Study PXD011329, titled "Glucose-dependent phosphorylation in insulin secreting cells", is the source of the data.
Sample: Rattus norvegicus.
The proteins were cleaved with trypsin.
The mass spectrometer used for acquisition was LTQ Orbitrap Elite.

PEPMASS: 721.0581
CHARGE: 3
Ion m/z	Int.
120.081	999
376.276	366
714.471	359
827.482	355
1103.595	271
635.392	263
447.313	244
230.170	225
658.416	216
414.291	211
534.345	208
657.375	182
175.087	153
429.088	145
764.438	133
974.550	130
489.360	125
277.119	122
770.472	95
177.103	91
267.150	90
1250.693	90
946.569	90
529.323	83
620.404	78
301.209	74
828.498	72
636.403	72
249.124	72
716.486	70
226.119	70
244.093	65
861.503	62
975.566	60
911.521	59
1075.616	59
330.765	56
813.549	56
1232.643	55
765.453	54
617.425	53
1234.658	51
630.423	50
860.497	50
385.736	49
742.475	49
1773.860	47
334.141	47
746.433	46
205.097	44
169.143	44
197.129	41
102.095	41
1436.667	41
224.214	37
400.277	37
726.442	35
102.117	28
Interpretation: [TMT6plex]-LGEQLGFEFFETSAK[TMT6plex] [0.99]
Modified residues: a TMT 6/10/11-plex tag on the N-terminus and a TMT 6/10/11-plex tag on K15
Molecular formula: C95[13C]8H155N19[15N]2O29
Monoisotopic mass: 2160.1509 Da
Intensity explained: 56%
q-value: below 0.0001
From protein: Ras-related protein Rab-3C (Rab3c, P62824)
Fragment ions: Imm-F = 120.08, y1 = 376.28, b6 = 827.48, b8 = 1103.60, y4 = 635.39, y2 = 447.31, tag ion = 230.17, y3 = 534.35, b4 = 657.38, y5 = 764.44, b7 = 974.55, int. FE = 277.12, int. GF-CO = 177.10, b3 = 529.32, int. FE-CO = 249.12, b9-H2O = 1232.64, int. GFE = 334.14, y5-H2O = 746.43, int. GF = 205.10, b2 = 400.28